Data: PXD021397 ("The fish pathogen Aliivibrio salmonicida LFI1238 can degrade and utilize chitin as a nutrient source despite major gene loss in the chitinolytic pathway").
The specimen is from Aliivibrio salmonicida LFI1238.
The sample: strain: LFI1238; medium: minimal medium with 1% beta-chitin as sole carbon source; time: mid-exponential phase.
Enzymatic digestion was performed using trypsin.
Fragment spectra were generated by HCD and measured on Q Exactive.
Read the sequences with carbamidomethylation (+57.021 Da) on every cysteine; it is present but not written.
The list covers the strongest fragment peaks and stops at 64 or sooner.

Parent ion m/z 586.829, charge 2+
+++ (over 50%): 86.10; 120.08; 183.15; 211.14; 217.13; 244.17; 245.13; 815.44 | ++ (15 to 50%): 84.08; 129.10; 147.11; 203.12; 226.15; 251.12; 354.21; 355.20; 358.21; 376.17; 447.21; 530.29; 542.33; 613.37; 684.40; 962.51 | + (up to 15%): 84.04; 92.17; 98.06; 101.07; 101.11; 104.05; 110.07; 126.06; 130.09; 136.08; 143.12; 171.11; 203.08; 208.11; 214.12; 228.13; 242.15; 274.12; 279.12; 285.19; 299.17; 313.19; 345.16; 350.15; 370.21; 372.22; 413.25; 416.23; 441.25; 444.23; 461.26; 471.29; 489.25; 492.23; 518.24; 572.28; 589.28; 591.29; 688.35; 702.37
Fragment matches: 84.04 -> imm Q-NH3 | 84.08 -> imm K-NH3 | 86.10 -> imm L/I | 101.07 -> imm Q | 101.11 -> imm K | 104.05 -> imm M | 120.08 -> imm F | 129.10 -> y1-H2O | 130.09 -> y1-NH3 | 143.12 -> internal-AV-CO | 147.11 -> y1 | 171.11 -> internal-AV | 183.15 -> a2 | 203.08 -> internal-MA | 211.14 -> b2 | 214.12 -> internal-AAA | 217.13 -> internal-PF-CO | 226.15 -> y2-H2O | 228.13 -> internal-VQ | 242.15 -> internal-AAV | 244.17 -> y2 | 245.13 -> internal-PF | 251.12 -> internal-FM-CO | 274.12 -> internal-MAA | 279.12 -> internal-FM | 299.17 -> internal-AVQ | 313.19 -> internal-AAAV | 345.16 -> internal-MAAA | 350.15 -> internal-FMA | 354.21 -> y3-H2O | 355.20 -> y3-NH3 | 358.21 -> b3 | 370.21 -> internal-AAVQ | 372.22 -> y3 | 376.17 -> internal-PFM | 447.21 -> internal-PFMA | 461.26 -> a4 | 471.29 -> y4 | 489.25 -> b4 | 518.24 -> internal-PFMAA | 530.29 -> y10 2+ | 542.33 -> y5 | 589.28 -> internal-PFMAAA | 613.37 -> y6 | 684.40 -> y7 | 702.37 -> b7 | 815.44 -> y8 | 962.51 -> y9
Call: LPFMAAAVQPK
Certainty: 99%
Elemental formula: C55H89N13O13S
Theoretical neutral mass: 1171.6424 Da
Explained intensity: 92%
Bond coverage: 10 of 10
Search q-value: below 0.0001
Measured neutral mass: 1171.643 Da